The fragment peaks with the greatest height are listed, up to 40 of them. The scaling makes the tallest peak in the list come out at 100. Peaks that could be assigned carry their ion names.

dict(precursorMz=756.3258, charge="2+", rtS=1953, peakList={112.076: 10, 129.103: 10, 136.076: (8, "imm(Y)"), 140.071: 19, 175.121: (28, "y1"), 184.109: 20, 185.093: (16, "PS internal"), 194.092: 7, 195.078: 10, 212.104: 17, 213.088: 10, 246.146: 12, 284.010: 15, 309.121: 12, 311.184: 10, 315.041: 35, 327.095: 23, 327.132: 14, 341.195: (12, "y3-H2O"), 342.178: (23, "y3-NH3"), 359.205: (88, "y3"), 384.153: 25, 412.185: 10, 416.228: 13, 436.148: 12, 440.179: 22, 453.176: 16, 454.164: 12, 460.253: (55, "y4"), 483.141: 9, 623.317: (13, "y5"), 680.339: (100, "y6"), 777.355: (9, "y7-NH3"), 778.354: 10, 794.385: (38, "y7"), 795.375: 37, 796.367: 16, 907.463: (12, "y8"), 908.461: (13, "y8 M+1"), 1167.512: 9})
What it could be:
  [Carbamyl]-QTN[Deamidated]GC[Carbamidomethyl]LNGYTPSR, 0.85
Modifications: carbamylation on the N-terminus, deamidation on N3 and carbamidomethylation on C5
Elemental formula: C60H94N20O24S
Mass error: -6.6 ppm
Share of listed intensity explained: 50%
Bonds covered: 7 of 12
Measured neutral mass: 1510.637 Da
Order not shown by the fragments: Q1-C5, P11-S12

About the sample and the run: Species: Homo sapiens. Enzyme used for proteolysis: trypsin. Peptide fragmentation: HCD.